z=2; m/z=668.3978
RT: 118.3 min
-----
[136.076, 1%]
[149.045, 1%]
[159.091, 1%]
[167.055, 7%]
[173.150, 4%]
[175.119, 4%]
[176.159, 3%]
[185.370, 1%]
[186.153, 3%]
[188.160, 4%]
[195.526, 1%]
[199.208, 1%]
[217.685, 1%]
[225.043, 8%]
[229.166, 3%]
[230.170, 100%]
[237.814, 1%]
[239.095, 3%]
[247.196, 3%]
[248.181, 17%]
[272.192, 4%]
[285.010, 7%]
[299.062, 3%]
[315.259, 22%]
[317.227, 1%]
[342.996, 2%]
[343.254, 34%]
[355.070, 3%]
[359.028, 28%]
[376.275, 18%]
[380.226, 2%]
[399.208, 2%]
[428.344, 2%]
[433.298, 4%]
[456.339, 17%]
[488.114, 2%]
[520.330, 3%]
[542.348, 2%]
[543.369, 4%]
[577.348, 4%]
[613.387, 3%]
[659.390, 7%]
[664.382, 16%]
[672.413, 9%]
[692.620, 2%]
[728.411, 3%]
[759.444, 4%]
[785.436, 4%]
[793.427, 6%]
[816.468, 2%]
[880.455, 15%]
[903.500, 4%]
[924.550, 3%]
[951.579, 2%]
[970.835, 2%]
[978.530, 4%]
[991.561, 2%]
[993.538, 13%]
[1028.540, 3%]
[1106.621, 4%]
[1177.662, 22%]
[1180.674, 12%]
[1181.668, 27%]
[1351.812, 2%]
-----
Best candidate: [+229.1629]-LLSESGSGK[+229.1629], probability 99%
PTMs: a TMT 6/10/11-plex tag on the N-terminus and a TMT 6/10/11-plex tag on K9 | Mass error: -0.1 ppm | Matched intensity: 56% | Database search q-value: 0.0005 | Measured neutral mass: 1334.781 Da
Fragment ions: 376.28 y1, 433.30 y2, 520.33 y3, 577.35 y4, 664.38 y5, 793.43 y6, 880.46 y7, 993.54 y8, 343.25 b1, 456.34 b2, 543.37 b3, 672.41 b4, 759.44 b5, 816.47 b6, 903.50 b7, 315.26 a1, 428.34 a2, 659.39 precursor-H2O 2+, 230.17 whole tag

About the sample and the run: The sample was taken from Homo sapiens. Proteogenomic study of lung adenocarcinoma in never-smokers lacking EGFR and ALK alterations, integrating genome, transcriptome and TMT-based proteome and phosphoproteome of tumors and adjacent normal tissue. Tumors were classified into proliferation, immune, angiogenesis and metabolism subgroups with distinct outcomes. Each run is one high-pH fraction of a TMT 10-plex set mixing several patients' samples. Cryo-pulverized tissue lysed in 8 M urea, reduced, alkylated, LysC/trypsin digested, TMT 10-plex labelled, high-pH reversed-phase fractionated (24 fractions), nanoLC C18 50 cm, 180 min gradient, Q Exactive DDA HCD. Conditions of this sample: material: lung tissue; clinical group: never-smoker lung adenocarcinoma without EGFR or ALK alteration; extract: tryptic peptides, high-pH reversed-phase fraction, global proteome; fraction: 8. The protein sample was treated with trypsin for digestion. Spectra were recorded on Q Exactive using HCD fragmentation.